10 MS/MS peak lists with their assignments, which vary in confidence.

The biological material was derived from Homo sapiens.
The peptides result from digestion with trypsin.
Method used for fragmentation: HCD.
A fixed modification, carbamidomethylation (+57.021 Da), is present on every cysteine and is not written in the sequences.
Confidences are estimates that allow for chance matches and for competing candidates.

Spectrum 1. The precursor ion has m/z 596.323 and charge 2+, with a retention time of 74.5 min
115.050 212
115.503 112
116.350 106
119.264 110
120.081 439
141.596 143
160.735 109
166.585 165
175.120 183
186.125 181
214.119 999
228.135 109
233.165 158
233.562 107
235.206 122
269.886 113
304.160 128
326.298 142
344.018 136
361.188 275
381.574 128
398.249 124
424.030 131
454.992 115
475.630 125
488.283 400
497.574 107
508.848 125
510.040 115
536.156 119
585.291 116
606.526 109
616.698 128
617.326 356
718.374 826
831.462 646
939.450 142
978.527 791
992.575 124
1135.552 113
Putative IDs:
1) [Carbamyl]-AVFLTEALER: near certain, 99%
Modifications: carbamylation on the N-terminus | Share of listed intensity explained: 61% | Neutral mass: 1190.631 Da | Residues the ladder does not order: A7-L8
Identified fragments:
  214.119 b2
  718.374 y6
  978.527 y8
  831.462 y7
  120.081 immonium F
  488.283 y4
  617.326 y5
  361.188 b3
  115.050 b1
  175.120 y1
  186.125 a2
  304.160 y2

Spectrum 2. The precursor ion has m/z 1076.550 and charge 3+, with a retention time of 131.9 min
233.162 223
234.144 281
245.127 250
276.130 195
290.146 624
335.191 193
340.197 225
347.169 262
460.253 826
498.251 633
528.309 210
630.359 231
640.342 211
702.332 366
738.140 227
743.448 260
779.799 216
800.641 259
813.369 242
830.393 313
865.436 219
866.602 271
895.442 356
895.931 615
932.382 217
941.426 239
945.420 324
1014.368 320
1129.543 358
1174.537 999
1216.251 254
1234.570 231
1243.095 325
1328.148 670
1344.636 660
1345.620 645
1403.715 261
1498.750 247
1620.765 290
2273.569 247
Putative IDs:
1) AAFIGIGLPEPNKDAIFQ[Deamidated]GLTQDQGFYTSK: likely, 65%
2) AAFIGIGLPEPN[Deamidated]KDAIFQGLTQDQGFYTSK: long shot, 20%
Same sequence; the site is what is uncertain.
Neutral mass: 3226.628 Da
Identified fragments for the first candidate:
  1174.537 y10
  460.253 b5
  1328.148 y24++
  1344.636 y12
  498.251 y4
  290.146 b3
  702.332 y6
  1243.095 y22++
  945.420 y8
  830.393 y7
  1620.765 y14
  234.144 y2
  743.448 b8
  813.369 y7-NH3
  630.359 b7
  1234.570 y22-NH3++
  340.197 int. PNK
  335.191 y3

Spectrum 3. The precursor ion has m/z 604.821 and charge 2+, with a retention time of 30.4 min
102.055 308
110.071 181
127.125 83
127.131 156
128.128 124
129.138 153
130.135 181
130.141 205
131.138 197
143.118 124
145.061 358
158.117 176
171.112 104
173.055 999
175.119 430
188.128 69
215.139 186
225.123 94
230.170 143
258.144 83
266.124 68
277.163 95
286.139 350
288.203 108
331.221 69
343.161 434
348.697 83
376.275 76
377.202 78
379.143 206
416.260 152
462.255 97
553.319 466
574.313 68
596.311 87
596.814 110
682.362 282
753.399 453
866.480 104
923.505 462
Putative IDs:
1) [Carbamyl]-ELGLAEHQLR: near certain, 99%
Modifications: carbamylation on the N-terminus | Share of listed intensity explained: 71% | Neutral mass: 1207.627 Da | Residues the ladder does not order: none
Identified fragments:
  173.055 b1
  553.319 y4
  923.505 y8
  753.399 y6
  343.161 b3
  175.119 y1
  145.061 a1
  286.139 b2
  102.055 immonium E
  682.362 y5
  110.071 immonium H
  416.260 y3
  143.118 int. LG-CO
  596.814 prec-NH3++ isotope
  288.203 y2
  866.480 y7
  171.112 int. LG
  462.255 y8++
  596.311 prec-NH3++
  258.144 a2
  377.202 y6++
  266.124 int. HQ

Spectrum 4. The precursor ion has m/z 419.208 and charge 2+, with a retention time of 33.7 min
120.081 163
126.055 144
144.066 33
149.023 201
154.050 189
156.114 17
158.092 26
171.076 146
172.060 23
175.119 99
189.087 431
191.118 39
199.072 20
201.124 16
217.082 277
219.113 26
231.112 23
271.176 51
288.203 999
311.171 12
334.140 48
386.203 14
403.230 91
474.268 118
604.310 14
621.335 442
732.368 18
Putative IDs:
1) SEFAN[Deamidated]LR: near certain, 99%
Modifications: deamidation on N5 | Share of listed intensity explained: 78% | Neutral mass: 836.401 Da | Residues the ladder does not order: S1-E2
Identified fragments:
  288.203 y2
  621.335 y5
  189.087 a2
  217.082 b2
  120.081 immonium F
  474.268 y4
  175.119 y1
  403.230 y3
  271.176 y2-NH3
  334.140 int. FAN[Deamidated]
  191.118 int. FA-CO
  219.113 int. FA
  158.092 y1-NH3
  199.072 b2-H2O
  732.368 y6-H2O
  386.203 y3-NH3
  604.310 y5-NH3
  311.171 y5++

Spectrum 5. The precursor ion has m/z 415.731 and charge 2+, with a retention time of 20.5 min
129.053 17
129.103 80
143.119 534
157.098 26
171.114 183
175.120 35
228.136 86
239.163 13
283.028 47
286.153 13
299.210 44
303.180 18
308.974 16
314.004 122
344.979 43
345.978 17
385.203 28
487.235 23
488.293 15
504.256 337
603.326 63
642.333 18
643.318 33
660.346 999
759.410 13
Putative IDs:
1) AVGVSNQR: near certain, 99%
Modifications: none | Share of listed intensity explained: 86% | Neutral mass: 829.447 Da | Residues the ladder does not order: S5-N6
Identified fragments:
  660.346 y6
  143.119 a2
  504.256 y4
  171.114 b2
  228.136 b3
  129.103 int. VG-CO
  603.326 y5
  175.120 y1
  643.318 y6-NH3
  157.098 int. VG
  303.180 y2
  642.333 y6-H2O
  759.410 y7
  286.153 y2-NH3

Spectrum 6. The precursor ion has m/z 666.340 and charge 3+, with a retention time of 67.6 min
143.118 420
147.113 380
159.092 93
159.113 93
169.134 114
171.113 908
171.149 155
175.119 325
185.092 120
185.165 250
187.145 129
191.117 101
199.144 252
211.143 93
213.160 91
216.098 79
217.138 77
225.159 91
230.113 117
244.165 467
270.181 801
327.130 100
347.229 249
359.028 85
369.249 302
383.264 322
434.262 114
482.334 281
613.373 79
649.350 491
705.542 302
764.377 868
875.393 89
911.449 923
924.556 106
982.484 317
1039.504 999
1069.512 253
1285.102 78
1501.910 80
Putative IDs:
1) VAVVLMDTQGAFDSQSTVK isolated at M+1: very likely, 90%
Modifications: none | Share of listed intensity explained: 75% | Neutral mass: 1995.998 Da (M+1 peak) | Residues the ladder does not order: V1-A2, D7-Q9, S14-Q15, T17-V18
Identified fragments:
  1039.504 y10
  911.449 y8
  171.113 b2
  764.377 y7
  270.181 b3
  649.350 y6
  143.118 a2
  147.113 y1
  383.264 int. AVVL
  982.484 y9
  369.249 b4
  482.334 b5
  199.144 int. VV
  185.165 int. VL-CO
  347.229 y3
  171.149 int. VV-CO
  230.113 int. TQ
  434.262 y4
  213.160 int. VL
  613.373 b6
  216.098 int. SQ

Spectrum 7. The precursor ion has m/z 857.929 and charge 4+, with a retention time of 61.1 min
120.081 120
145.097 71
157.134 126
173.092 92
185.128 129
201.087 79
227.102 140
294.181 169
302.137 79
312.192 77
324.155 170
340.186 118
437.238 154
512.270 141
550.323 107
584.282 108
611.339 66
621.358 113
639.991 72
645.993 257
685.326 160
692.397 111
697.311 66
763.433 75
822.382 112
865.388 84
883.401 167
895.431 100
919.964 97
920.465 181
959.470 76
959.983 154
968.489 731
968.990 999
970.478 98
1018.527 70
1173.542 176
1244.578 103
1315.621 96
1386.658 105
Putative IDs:
1) LASFYDWPLTAEVPPELLAAAGFFHTGHQDK: very likely, 90%
Modifications: none | Share of listed intensity explained: 90% | Neutral mass: 3427.687 Da | Residues the ladder does not order: L1-A2, S3-D6, P8-V13, P15-L18, G22-F24, G27-K31
Identified fragments:
  968.990 y18++ isotope
  968.489 y18++
  645.993 y18+++
  920.465 y17++ isotope
  1173.542 y10
  324.155 int. PPE
  294.181 int. VPP
  883.401 b7
  685.326 y6
  437.238 int. PPEL
  959.983 y18-NH3++
  512.270 int. PLTAE
  227.102 int. PE
  185.128 b2
  157.134 a2
  120.081 immonium F
  340.186 int. PEL
  621.358 int. PPELLA
  822.382 y7
  584.282 y5
  550.323 int. PPELL
  1386.658 y13
  1244.578 y11
  919.964 y17++
  1315.621 y12
  173.092 int. TA
  865.388 b7-H2O
  201.087 int. AE
  302.137 int. TAE
  312.192 int. PLT
  145.097 int. TA-CO
  611.339 int. PLTAEV
  697.311 b6

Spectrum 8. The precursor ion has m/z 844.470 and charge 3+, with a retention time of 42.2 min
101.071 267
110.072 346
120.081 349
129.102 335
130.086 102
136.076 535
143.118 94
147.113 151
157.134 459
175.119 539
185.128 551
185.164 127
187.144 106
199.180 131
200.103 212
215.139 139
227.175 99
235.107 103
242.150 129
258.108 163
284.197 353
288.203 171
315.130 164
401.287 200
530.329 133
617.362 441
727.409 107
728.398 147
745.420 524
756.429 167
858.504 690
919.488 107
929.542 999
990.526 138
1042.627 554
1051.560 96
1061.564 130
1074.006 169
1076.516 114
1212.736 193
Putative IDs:
1) ITDKGLQYAAQEGLLALQSELLR isolated at M+1: very likely, 90%
Modifications: none | Share of listed intensity explained: 82% | Neutral mass: 2530.388 Da (M+1 peak) | Residues the ladder does not order: I1-T2, D3-Q7, Q11-E12, G13-L14
Identified fragments:
  929.542 y8
  858.504 y7
  1042.627 y9
  185.128 int. LA
  175.119 y1
  136.076 immonium Y
  745.420 y6
  157.134 int. LA-CO
  617.362 y5
  284.197 int. GLL
  101.071 immonium Q
  200.103 int. AQ
  401.287 y3
  1212.736 y11
  288.203 y2
  756.429 b7
  315.130 int. QEG
  258.108 int. QE
  728.398 y6-NH3
  215.139 b2
  990.526 b9
  530.329 y4
  199.180 int. LL-CO
  1061.564 b10
  242.150 int. LQ
  919.488 b8
  727.409 y6-H2O
  187.144 a2
  235.107 int. YA
  227.175 int. LL

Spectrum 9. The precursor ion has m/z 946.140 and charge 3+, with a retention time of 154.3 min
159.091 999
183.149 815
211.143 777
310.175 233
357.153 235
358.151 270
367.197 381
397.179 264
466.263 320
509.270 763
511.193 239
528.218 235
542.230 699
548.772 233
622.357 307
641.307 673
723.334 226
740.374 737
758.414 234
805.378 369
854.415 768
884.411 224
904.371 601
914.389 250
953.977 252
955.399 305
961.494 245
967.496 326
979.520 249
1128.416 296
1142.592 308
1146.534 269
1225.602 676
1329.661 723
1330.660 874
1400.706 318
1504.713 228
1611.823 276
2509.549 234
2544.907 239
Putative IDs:
1) NPNAMLVNLEEPLASTYQ[Deamidated]DILYQAK: very likely, 95%
2) NPNAMLVNLEEPLASTYQDILYQAK isolated at M+1: long shot, 5%
Either deamidation, or the instrument picked a heavier isotope.
Modifications: deamidation on Q18 | Share of listed intensity explained: 51% | Neutral mass: 2835.398 Da | Residues the ladder does not order: N1-A4, P12-A14, S15-T16, Q18-I20, Y22-K25
Identified fragments for the first candidate:
  1330.660 y11
  183.149 int. PL-CO
  211.143 int. PL
  854.415 b8
  509.270 y4
  740.374 b7
  1225.602 b11
  641.307 b6
  967.496 b9
  1142.592 y9
  622.357 y5
  1611.823 y14
  397.179 b4
  979.520 y8
  961.494 y8-H2O
  511.193 b5-NH3
  528.218 b5

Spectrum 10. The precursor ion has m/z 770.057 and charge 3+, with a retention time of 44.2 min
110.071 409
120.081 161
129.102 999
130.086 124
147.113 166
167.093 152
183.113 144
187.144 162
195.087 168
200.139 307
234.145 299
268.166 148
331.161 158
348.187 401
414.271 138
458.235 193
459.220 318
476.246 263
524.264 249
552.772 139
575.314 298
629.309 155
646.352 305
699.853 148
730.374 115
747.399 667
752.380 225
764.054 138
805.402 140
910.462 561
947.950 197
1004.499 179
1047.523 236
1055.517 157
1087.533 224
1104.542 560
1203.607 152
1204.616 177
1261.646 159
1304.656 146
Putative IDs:
1) KATLFEDGAATVGHYTAVQNSK: near certain, 99%
Modifications: none | Share of listed intensity explained: 94% | Neutral mass: 2307.149 Da | Residues the ladder does not order: K1-A2, T3-L4, F5-D7, G8-A10
Identified fragments:
  129.102 y1-H2O
  747.399 y7
  910.462 y8
  1104.542 y10
  110.071 immonium H
  348.187 y3
  459.220 y4-NH3
  200.139 b2
  646.352 y6
  234.145 y2
  575.314 y5
  476.246 y4
  524.264 y9++
  1047.523 y9
  752.380 y15++
  1087.533 b11-H2O
  947.950 y18++
  458.235 y4-H2O
  1004.499 b10
  1204.616 b12
  195.087 int. GH
  147.113 y1
  120.081 immonium F
  1261.646 b13
  331.161 y3-NH3
  167.093 int. GH-CO
  1203.607 y11
  699.853 b14++
  1304.656 y12
  183.113 b2-NH3
  805.402 b7
  552.772 y10++
  414.271 b4
  764.054 prec-H2O+++
  130.086 y1-NH3
  730.374 y7-NH3